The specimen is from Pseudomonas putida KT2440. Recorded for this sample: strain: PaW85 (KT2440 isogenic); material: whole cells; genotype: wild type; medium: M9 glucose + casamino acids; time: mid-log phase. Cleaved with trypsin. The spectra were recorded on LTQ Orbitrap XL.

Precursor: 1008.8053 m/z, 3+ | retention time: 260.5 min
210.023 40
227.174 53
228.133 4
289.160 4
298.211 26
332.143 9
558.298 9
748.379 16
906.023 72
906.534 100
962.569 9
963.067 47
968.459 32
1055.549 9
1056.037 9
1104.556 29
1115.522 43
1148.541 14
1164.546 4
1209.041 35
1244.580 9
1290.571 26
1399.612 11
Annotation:
- 558.298: y5
- 1164.546: y10
- 1209.041: y22^2+
- 1290.571: y23^2+
- 1399.612: y25^2+
- 227.174: b2
- 298.211: b3
Candidates:
1) LIAFYDDN[+0.9840]GISIDGEVHGWFTDNTPAR (about even)